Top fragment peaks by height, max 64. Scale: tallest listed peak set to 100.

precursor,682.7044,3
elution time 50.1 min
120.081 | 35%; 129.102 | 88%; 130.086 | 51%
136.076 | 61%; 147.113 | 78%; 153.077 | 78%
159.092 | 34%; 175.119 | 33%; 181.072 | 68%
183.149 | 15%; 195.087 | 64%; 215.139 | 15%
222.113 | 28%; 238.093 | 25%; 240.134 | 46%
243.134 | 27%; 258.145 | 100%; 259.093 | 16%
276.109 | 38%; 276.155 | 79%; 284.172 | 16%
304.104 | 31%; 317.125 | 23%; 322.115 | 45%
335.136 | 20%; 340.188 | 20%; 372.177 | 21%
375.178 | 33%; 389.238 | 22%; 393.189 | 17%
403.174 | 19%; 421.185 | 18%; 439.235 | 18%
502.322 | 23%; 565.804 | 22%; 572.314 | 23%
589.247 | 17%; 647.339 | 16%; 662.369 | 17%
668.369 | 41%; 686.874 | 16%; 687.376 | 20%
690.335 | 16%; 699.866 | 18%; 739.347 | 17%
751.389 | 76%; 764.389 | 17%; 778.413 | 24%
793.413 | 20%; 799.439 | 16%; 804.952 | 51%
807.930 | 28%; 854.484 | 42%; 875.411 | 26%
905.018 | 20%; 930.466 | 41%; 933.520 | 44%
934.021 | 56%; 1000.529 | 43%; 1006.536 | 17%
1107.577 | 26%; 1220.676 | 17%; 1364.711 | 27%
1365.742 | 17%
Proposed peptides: {"(carb)-HGTVASRPPVQIEELIEK": "probable, 90%"}
Modified residues: carbamylation on the N-terminus
Elemental formula: C89H148N26O29
Explained intensity: 40%
Bond coverage: 8 of 17
Species: Homo sapiens
Assignments:
120.081 | 35% "none"; 129.102 | 88% "y1-H2O"; 130.086 | 51% "y1-NH3"
136.076 | 61% "none"; 147.113 | 78% "y1"; 153.077 | 78% "a1"
159.092 | 34% "none"; 175.119 | 33% "none"; 181.072 | 68% "b1"
183.149 | 15% "none"; 195.087 | 64% "none"; 215.139 | 15% "none"
222.113 | 28% "none"; 238.093 | 25% "b2"; 240.134 | 46% "none"
243.134 | 27% "none"; 258.145 | 100% "y2-H2O"; 259.093 | 16% "none"
276.109 | 38% "none"; 276.155 | 79% "y2"; 284.172 | 16% "none"
304.104 | 31% "none"; 317.125 | 23% "none"; 322.115 | 45% "none"
335.136 | 20% "none"; 340.188 | 20% "none"; 372.177 | 21% "int IEE"
375.178 | 33% "none"; 389.238 | 22% "y3"; 393.189 | 17% "none"
403.174 | 19% "none"; 421.185 | 18% "none"; 439.235 | 18% "none"
502.322 | 23% "y4"; 565.804 | 22% "none"; 572.314 | 23% "none"
589.247 | 17% "none"; 647.339 | 16% "none"; 662.369 | 17% "none"
668.369 | 41% "none"; 686.874 | 16% "none"; 687.376 | 20% "none"
690.335 | 16% "none"; 699.866 | 18% "b13-NH3++"; 739.347 | 17% "none"
751.389 | 76% "none"; 764.389 | 17% "none"; 778.413 | 24% "none"
793.413 | 20% "none"; 799.439 | 16% "none"; 804.952 | 51% "y14++"
807.930 | 28% "none"; 854.484 | 42% "y15++"; 875.411 | 26% "none"
905.018 | 20% "none"; 930.466 | 41% "none"; 933.520 | 44% "y17++"
934.021 | 56% "y17++ M+1"; 1000.529 | 43% "none"; 1006.536 | 17% "none"
1107.577 | 26% "none"; 1220.676 | 17% "none"; 1364.711 | 27% "none"
1365.742 | 17% "none"

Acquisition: Species sampled: Homo sapiens. Experimental condition: clinical group: histologically normal; time: adult; material: monocytes; extract: basic reversed-phase peptide fractionation; method: basic reversed-phase fractionation, LTQ Orbitrap Elite; fraction: 10. Proteins were cut into peptides with trypsin. Fragmentation was done with HCD.